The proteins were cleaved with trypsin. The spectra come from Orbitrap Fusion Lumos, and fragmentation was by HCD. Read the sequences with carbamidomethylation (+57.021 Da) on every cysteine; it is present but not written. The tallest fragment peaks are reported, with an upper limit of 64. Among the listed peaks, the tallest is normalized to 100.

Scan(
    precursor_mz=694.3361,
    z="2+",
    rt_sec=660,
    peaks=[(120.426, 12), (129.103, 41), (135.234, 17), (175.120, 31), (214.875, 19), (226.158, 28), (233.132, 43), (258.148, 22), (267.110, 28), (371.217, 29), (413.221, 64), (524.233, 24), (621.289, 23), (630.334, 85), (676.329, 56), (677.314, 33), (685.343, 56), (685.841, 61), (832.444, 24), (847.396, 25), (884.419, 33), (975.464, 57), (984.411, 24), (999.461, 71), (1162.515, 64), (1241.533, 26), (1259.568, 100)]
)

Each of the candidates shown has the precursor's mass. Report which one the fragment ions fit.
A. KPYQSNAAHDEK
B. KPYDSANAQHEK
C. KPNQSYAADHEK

Which one? B, KPYDSANAQHEK. The number of matched b and y ions is 6 for A, 10 for B and 7 for C.

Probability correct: 0.99
Interpreted peaks: y(3) +HEK at 413.221 | y(8) at 884.419 | y(9) +D at 999.461 | y(10) +Y at 1162.515 | y(11) +P at 1259.568 | b(2) +KP at 226.158 | b(8) at 847.396 | b(9) +Q at 975.464 | b(11) +HE at 1241.533 | b(11)^2 at 621.289 | y(1)-18 at 129.103 | y(2)-18 at 258.148 | b(3)-18 at 371.217 | prec-18^2 at 685.343 | int(HE) at 267.110 | prec-18^2 isotope at 685.841